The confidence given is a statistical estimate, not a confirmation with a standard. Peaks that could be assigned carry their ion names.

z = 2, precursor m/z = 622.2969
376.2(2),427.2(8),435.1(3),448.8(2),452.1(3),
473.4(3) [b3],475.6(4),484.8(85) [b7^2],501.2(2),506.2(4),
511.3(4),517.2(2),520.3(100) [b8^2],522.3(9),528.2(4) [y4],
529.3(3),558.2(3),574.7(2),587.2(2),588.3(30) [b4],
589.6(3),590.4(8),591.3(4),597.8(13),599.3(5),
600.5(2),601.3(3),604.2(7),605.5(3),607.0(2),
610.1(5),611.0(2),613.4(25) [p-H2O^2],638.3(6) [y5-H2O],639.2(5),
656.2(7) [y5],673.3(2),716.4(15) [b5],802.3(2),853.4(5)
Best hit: (tmt)-SGVDQHDAW
Confidence: secure, 99%
Alternatives: none
Modified residues: a TMT 6/10/11-plex tag on the N-terminus | Chemical formula: C51[13C]4H79N14[15N]O18 | Backbone bonds with an ion: 5 of 8 | Source protein: Peroxisomal acyl-coenzyme A oxidase 2 (Acox2, P97562) | Location: 524-532 | Observed mass: 1242.579 Da | Order taken from the database: S1-V3, H6-D7

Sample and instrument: Sample source (organism): Rattus norvegicus. Rats were fed a choline-deficient L-amino acid-defined (CDAA) diet with cholesterol to induce NASH or a choline-supplemented (CSAA) control diet, and liver and plasma were profiled by TMT proteomics at 12 weeks to find fibrosis-predictive plasma biomarkers. Healthy and diseased animals were distributed equally across TMT plexes, and the results were integrated with liver RNA-Seq and histology. Conditions of this sample: strain: Han Wistar (RjHan:WI); time: 12 weeks on diet; diet: CDAA and CSAA animals mixed in one TMT plex. Protein digestion was performed with trypsin. Mass spectrometer Orbitrap Fusion Lumos, fragmentation CID. Fragment m/z values are accurate only to about 0.5.